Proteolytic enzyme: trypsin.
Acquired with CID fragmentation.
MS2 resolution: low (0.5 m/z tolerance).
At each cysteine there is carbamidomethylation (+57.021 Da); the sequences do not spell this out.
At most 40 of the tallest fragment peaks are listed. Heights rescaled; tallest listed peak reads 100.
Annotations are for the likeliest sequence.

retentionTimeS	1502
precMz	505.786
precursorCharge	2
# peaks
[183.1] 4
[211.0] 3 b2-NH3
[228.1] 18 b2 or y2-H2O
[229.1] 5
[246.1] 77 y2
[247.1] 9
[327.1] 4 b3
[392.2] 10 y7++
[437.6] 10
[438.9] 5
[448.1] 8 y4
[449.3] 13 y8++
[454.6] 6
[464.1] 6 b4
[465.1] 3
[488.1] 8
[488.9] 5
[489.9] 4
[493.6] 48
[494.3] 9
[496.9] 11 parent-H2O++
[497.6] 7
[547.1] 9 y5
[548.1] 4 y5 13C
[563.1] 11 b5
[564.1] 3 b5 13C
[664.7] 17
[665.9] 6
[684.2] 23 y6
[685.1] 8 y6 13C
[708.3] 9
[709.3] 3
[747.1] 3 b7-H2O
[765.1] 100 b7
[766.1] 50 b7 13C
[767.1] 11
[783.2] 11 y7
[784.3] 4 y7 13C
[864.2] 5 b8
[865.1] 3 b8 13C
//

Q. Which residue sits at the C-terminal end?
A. Lysine, symbol K.

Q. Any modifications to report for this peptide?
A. The answer is no.

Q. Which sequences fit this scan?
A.
  LNVHVSDVK (99%)

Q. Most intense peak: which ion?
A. m/z: 765.1 | Ion: b7 | Description: the first 7 residues (LNVHVSD), charge 1+

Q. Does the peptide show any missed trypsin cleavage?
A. None.

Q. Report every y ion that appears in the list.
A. y2, y4, y5, y6, y7 and y8.

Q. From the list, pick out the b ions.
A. b3, b4, b5, b7 and b8.